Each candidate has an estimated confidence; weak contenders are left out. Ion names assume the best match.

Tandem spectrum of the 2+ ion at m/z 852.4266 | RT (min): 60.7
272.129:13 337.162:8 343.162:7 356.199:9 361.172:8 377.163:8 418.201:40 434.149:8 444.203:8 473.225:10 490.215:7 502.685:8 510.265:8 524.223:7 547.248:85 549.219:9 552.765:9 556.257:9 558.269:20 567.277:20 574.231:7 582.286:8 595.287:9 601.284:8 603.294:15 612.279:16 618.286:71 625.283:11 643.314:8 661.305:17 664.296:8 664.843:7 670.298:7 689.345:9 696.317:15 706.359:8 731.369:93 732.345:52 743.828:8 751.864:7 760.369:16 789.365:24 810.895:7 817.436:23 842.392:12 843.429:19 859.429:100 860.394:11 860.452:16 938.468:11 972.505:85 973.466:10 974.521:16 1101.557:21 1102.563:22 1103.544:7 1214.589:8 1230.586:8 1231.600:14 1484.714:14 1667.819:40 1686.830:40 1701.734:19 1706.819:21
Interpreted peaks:
- 418.201: y3+
- 547.248: y4+
- 618.286: y5+
- 731.369: y6+
- 859.429: y7+
- 972.505: y8+
- 1101.557: y9+
- 1230.586: y10+
- 760.369: y13++
- 603.294: b6+
- 732.345: b7+
- 973.466: b9+
- 842.392: y7-NH3+
- 751.864: y13-NH3++
- 843.429: precursor-H2O++
- 361.172: int. ASTT
- 473.225: int. TEEL
- 1102.563: y9+ 13C
Peptide: LASTTEELQLAENER - 99%
Calculated monoisotopic mass: 1702.8374 Da | Explained intensity: 54% | Bond coverage: 9 of 14 | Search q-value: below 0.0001 | From protein: Sporulation-specific protein 15 (spo15, Q10411) | Neutral mass: 1702.839 Da

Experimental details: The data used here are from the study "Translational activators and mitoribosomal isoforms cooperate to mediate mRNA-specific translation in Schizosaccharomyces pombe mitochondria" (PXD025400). Source species: Schizosaccharomyces pombe 927. Conditions of this sample: material: mitochondria; extract: anti-cMyc immunoprecipitate. Protein digestion was performed with trypsin. Instrument | timsTOF Pro.